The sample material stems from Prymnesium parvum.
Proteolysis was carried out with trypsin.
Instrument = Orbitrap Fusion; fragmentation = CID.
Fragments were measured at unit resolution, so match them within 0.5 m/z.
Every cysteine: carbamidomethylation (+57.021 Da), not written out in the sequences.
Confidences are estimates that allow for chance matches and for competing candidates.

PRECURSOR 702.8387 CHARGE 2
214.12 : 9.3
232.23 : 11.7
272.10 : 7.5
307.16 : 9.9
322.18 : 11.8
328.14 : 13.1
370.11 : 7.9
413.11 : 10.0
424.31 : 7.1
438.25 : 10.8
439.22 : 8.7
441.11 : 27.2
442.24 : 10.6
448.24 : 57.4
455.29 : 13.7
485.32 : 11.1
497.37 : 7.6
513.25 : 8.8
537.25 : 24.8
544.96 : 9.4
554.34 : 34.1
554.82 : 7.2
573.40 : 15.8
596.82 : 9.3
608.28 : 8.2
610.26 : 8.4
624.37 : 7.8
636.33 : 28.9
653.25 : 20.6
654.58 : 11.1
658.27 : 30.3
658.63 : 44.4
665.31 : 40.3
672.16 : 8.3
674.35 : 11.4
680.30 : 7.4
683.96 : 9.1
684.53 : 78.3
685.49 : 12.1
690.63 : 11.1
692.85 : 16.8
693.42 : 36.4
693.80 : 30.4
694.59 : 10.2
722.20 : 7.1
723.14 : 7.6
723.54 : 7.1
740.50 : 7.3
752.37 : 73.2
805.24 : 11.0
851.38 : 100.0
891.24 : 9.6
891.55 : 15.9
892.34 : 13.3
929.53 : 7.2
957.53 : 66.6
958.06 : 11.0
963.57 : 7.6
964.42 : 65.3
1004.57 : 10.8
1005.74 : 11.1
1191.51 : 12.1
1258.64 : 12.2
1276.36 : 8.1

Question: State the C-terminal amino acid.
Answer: That is lysine (K).

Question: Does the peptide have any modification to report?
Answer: No, none to report.

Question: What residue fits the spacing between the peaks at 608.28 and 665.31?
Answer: The gap amounts to 57.03; the matching residue is glycine (G) at residue mass 57.02.

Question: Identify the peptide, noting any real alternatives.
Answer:
* VNNLIVSGGEDCK, very high

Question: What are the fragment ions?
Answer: 307.16 (y2), 608.28 (y5), 665.31 (y6), 752.37 (y7), 851.38 (y8), 964.42 (y9), 1191.51 (y11), 214.12 (b2), 328.14 (b3), 441.11 (b4), 554.34 (b5), 740.50 (b7), 1258.64 (b12), 424.31 (b4-NH3), 537.25 (b5-NH3), 636.33 (b6-NH3), 723.54 (b7-NH3), 413.11 (a4), 653.25 (b6 or y12^2+), 693.42 (prec-H2O^2+), 442.24 (b4 iso1)

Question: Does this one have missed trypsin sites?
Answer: No.

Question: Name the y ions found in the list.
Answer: y2, y5, y6, y7, y8, y9 and y11.